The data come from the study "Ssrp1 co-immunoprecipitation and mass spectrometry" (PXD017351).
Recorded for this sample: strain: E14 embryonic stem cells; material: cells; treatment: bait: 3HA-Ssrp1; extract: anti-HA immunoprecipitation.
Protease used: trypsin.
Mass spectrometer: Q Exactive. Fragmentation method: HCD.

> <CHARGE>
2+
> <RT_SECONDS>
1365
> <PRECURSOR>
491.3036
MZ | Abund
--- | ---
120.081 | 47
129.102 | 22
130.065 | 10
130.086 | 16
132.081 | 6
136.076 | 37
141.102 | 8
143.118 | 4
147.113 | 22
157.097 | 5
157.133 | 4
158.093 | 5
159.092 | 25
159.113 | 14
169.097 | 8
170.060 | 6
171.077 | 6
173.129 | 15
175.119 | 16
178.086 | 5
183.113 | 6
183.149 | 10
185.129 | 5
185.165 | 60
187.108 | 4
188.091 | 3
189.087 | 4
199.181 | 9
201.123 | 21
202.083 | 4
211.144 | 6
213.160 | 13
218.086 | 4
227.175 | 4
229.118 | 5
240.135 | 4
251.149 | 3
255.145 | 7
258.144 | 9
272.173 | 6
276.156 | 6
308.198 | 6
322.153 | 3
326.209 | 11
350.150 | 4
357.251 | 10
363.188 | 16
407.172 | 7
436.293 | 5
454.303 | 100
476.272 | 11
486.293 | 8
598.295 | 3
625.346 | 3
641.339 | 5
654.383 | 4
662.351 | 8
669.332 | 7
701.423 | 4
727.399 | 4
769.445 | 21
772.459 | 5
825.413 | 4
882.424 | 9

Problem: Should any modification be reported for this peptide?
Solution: No.

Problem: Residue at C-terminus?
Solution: Lysine, symbol K.

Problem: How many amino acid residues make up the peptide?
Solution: Length: 9 residues.

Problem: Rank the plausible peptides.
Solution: VISLDPPIK
Confidence: 0.95

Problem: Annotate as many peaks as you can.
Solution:
mz,ion
147.113,y1
357.251,y3
454.303,y4
769.445,y7
213.160,b2
129.102,y1-H2O
130.086,y1-NH3
436.293,y4-H2O
185.165,a2
308.198,int. PPI